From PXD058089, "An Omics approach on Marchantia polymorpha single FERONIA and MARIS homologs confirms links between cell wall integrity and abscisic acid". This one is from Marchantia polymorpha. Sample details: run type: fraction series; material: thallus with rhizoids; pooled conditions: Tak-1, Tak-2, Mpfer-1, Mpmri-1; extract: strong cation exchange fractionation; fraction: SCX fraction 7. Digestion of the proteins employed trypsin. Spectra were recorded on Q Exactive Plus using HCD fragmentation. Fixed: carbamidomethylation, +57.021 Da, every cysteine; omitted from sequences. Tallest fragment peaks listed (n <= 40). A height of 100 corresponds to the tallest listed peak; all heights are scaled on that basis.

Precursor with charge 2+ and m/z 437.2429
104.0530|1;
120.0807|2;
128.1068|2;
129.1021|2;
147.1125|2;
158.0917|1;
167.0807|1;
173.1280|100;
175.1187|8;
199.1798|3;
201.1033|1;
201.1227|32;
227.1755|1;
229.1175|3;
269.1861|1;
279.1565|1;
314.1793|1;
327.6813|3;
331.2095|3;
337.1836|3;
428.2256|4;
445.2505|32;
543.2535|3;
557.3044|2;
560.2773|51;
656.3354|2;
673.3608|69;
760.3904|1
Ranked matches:
* SLIDNGVR (secure)
Formula: C36H64N12O13 | Precursor mass error: -0.4 ppm | Intensity explained: 94% | Observed mass: 872.471 Da
Peak identities: {"a2": 173.1280, "y6": 673.3608, "y5": 560.2773, "y4": 445.2505, "b2": 201.1227, "y1": 175.1187, "y4-17": 428.2256, "y3": 331.2095, "int LI-28": 199.1798, "y5-17": 543.2535, "int ID": 229.1175, "y6(2+)": 337.1836, "y6-17": 656.3354, "y1-17": 158.0917, "y3-17": 314.1793, "int LI": 227.1755}